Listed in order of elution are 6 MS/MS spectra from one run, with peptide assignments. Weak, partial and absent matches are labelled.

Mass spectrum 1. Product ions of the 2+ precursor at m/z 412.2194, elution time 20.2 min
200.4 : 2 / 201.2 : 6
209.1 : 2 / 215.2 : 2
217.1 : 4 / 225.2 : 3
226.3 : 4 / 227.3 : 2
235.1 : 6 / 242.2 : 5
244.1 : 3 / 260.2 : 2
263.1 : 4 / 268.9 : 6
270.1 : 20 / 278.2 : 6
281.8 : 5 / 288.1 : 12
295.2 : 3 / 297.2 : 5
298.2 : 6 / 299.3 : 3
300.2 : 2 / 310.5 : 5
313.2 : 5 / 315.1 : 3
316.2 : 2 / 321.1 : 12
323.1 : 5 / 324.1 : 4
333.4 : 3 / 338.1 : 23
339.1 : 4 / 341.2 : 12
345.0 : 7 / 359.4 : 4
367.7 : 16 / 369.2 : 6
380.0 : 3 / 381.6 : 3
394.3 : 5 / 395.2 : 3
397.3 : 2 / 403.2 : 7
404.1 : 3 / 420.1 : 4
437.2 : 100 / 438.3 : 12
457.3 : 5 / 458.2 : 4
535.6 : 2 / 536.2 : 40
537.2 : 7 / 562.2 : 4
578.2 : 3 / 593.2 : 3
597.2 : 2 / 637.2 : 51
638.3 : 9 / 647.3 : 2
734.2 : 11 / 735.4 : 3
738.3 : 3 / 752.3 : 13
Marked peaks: 338.1: y2 +YR, 437.2: y3 +V, 536.2: y4 +V, 637.2: y5 +T, 752.3: y6 +D, 288.1: b3 +ADT, 321.1: y2-17, 420.1: y3-17, 367.7: y6-18^2, 270.1: b3-18, 369.2: b4-18, 438.3: y3+i, 537.2: y4+i, 638.3: y5+i
Peptide matches:
1) ADTVVYR: good
Share of listed intensity explained: 61%
Backbone bonds with an ion: 5 of 6
Taxon: Bacillus subtilis

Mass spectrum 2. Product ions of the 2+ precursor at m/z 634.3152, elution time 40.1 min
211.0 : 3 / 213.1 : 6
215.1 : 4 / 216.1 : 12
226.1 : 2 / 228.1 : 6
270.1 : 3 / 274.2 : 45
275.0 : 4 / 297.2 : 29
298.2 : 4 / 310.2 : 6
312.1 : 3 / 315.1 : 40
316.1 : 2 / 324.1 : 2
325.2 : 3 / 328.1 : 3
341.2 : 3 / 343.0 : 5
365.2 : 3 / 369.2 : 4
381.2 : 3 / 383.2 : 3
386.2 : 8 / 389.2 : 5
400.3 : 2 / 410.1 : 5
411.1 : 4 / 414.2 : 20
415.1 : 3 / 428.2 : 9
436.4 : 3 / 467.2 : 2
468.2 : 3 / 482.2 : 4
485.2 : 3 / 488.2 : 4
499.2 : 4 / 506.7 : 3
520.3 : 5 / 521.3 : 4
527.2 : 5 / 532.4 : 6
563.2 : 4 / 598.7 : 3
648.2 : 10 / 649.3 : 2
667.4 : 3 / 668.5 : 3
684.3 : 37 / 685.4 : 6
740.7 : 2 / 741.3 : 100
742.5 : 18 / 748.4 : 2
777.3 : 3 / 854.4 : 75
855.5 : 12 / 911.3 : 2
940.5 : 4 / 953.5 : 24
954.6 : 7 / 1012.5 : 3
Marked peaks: 365.2: y3 +FAK, 436.4: y4 +A, 648.2: y6 +PD, 940.5: y8 +YE, 215.1: b2 +VD, 328.1: b3 +L, 310.2: b3-18, 649.3: y6+i
Peptide matches:
1) VDLYEPDAFAK: tentative

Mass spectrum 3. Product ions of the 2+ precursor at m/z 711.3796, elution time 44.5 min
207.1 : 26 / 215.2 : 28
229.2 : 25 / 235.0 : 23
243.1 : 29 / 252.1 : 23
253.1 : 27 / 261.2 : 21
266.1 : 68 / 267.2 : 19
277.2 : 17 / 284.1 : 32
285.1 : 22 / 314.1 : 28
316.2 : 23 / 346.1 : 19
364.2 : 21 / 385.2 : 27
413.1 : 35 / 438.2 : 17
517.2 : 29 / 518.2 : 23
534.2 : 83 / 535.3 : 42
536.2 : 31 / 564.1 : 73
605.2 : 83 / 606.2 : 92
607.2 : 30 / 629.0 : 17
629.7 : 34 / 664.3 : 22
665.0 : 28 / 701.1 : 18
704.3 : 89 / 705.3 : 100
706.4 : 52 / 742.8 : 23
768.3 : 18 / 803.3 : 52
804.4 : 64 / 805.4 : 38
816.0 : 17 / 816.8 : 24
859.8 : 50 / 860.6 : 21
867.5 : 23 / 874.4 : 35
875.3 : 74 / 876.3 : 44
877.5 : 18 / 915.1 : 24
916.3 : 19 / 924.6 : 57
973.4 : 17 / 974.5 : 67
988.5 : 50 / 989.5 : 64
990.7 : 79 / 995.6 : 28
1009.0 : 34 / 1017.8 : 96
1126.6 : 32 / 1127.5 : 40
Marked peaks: none made
Peptide matches: unidentified

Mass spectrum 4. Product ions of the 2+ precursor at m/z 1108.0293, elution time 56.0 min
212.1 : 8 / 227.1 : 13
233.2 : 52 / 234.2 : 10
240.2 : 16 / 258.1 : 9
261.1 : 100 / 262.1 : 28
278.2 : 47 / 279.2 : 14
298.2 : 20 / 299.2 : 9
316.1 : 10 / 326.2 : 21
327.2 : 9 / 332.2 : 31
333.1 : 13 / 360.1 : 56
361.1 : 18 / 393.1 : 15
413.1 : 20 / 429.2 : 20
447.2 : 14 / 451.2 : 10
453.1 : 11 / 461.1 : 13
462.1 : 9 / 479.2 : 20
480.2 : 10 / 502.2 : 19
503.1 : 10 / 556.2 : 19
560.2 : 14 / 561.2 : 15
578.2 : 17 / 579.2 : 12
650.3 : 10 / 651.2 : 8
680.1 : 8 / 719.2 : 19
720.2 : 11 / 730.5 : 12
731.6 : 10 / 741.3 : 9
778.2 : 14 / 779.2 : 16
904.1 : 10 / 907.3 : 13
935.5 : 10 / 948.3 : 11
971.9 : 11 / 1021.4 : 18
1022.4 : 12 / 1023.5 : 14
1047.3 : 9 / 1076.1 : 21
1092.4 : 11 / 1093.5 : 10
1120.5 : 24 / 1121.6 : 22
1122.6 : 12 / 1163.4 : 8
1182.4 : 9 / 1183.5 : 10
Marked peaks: none made
Peptide matches: unidentified

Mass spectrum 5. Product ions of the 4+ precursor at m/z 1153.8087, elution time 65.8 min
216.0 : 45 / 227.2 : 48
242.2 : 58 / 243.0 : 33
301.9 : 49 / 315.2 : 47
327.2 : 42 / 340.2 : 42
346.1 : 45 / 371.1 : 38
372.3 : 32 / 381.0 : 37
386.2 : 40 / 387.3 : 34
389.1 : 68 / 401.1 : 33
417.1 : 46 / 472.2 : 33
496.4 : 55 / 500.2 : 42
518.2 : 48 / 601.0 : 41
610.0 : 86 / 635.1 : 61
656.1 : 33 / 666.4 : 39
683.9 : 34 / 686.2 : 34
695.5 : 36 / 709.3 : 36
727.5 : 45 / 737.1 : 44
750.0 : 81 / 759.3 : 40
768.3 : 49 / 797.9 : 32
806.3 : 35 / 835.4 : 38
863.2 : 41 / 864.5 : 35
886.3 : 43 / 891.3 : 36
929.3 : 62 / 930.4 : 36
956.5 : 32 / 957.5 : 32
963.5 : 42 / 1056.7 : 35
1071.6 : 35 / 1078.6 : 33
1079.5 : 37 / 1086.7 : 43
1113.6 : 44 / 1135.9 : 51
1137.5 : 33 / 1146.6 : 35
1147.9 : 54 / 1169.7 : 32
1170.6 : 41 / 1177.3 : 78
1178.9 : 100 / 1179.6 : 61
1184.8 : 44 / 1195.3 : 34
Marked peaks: none made
Peptide matches: no peptide assigned

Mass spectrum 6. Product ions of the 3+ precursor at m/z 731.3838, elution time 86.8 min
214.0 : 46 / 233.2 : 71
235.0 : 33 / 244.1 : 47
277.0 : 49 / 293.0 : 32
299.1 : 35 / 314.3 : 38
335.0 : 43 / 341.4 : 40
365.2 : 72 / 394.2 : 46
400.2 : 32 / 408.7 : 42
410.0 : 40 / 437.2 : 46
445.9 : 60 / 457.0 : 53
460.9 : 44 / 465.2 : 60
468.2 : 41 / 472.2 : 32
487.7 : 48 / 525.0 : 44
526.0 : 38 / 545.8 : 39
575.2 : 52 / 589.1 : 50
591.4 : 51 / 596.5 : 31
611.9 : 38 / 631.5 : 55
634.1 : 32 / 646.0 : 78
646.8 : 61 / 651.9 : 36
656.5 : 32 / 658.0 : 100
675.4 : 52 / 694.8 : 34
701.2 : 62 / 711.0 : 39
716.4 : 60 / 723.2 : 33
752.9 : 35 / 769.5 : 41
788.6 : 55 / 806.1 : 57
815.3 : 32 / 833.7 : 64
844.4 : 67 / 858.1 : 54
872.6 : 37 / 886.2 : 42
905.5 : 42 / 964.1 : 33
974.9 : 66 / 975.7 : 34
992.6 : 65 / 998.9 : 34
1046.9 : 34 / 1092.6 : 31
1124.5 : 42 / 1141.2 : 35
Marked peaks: none made
Peptide matches: unassigned

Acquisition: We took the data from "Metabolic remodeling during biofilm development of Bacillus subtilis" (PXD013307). The origin of the sample is Bacillus subtilis subsp. subtilis NCIB 3610 = ATCC 6051 = DSM 10. Conditions of this sample: strain: NCIB 3610; material: pellicle biofilm cells; time: 32 h. Peptides were produced with trypsin as the protease. Ion dissociation was performed by HCD. The fragment scans are low resolution (about ±0.5 m/z).